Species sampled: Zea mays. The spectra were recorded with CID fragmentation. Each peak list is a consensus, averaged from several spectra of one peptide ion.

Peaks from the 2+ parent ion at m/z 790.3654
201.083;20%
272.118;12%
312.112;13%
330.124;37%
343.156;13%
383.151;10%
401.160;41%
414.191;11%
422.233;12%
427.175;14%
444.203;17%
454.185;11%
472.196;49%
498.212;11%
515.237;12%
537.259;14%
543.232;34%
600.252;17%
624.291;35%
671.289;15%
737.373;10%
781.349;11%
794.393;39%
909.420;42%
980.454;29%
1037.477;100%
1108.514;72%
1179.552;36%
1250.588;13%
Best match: AEEAAAGADGLSDFQK (prob. 0.99)
Mods: none
Formula: C66H102N18O27
Bonds covered: 12 of 15
Order not shown by the fragments: A1-E2, F14-K16
Assignments:
y3: 422.233
y4: 537.259
y5: 624.291
y6: 737.373
y7: 794.393
y8: 909.420
y9: 980.454
y10: 1037.477
y11: 1108.514
y12: 1179.552
y13: 1250.588
b2: 201.083
b3: 330.124
b4: 401.160
b5: 472.196
b6: 543.232
b7: 600.252
b8: 671.289
b3-H2O: 312.112
b4-H2O: 383.151
b5-H2O: 454.185
a5: 444.203
a6: 515.237
p-H2O++: 781.349
internal-EAA: 272.118
internal-EAAA: 343.156